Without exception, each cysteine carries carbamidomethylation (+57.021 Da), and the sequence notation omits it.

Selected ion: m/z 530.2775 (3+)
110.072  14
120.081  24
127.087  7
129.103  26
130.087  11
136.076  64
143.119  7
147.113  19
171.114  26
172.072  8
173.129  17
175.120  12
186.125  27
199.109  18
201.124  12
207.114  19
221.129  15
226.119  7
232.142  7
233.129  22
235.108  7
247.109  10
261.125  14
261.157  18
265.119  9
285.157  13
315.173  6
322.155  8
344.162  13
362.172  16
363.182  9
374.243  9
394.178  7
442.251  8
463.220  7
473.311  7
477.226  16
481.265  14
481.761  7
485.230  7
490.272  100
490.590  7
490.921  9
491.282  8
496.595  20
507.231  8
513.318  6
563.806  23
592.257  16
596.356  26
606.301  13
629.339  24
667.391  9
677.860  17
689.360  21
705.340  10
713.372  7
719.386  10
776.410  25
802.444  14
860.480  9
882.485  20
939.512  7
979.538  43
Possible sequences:
- TPYTFPGGTGHVINK, almost certain, 99%
PTMs: none | Formula: C73H109N19O21 | Calculated monoisotopic mass: 1587.8045 Da | Error: +3.9 ppm | Share of listed intensity explained: 56% | Organism: Homo sapiens | Measured neutral mass: 1587.811 Da
Fragment ions: [(110.072, "immonium H"), (120.081, "immonium F"), (129.103, "y1-H2O"), (130.087, "y1-NH3"), (136.076, "immonium Y"), (147.113, "y1"), (171.114, "a2"), (199.109, "b2"), (233.129, "int(PY-CO)"), (247.109, "int(YT-H2O)"), (261.125, "int(PY)"), (261.157, "y2"), (265.119, "int(YT)"), (344.162, "b3-H2O"), (362.172, "b3"), (374.243, "y3"), (463.220, "b4"), (473.311, "y4"), (481.265, "y10-H2O^2"), (481.761, "y10-NH3^2"), (490.272, "y10^2"), (496.595, "y14^3"), (507.231, "int(PGGTGH)"), (563.806, "y11^2"), (667.391, "y6"), (882.485, "y9"), (979.538, "y10")]

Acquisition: Sampled organism(s): Homo sapiens. Peptide fragmentation: HCD.